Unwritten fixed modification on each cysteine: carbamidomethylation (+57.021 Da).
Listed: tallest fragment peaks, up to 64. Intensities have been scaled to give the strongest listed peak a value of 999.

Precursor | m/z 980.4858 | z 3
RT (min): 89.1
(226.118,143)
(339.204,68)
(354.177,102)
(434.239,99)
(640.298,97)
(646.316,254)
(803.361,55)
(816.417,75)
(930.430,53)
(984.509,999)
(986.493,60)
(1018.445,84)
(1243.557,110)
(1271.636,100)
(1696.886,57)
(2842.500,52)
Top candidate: SYQPQQASQPQPQSISSIPAGIPDGTTR - highly likely, 90%
Molecular formula: C125H199N37O45
Intensity explained: 93%
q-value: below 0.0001
Taxon: Bacillus atrophaeus
Observed mass: 2938.436 Da
Order not fixed by the main ion series: S1-A7, S8-Q9, P10-Q11, P12-I15, S16-I18, P19-A20, G21-I22, P23-D24, G25-R28
Fragment annotation:
(226.118,143) <internal QP>
(339.204,68) <internal IPAG>
(354.177,102) <internal QPQ>
(434.239,99) <y4+>
(640.298,97) <internal PQQASQ>
(646.316,254) <y6+>
(803.361,55) <b7+>
(816.417,75) <y8+>
(930.430,53) <?>
(984.509,999) <y10+>
(986.493,60) <?>
(1018.445,84) <b9+>
(1243.557,110) <b11+>
(1271.636,100) <y13+>
(1696.886,57) <y17+>
(2842.500,52) <?>

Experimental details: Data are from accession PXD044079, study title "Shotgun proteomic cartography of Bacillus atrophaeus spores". The sample was prepared from Bacillus atrophaeus ATCC 9372. Conditions of this sample: strain: ATCC 9372; material: spores; extract: SDS-PAGE single band, trypsin digest. Proteolytic enzyme: trypsin. The peptides were measured on Q Exactive HF.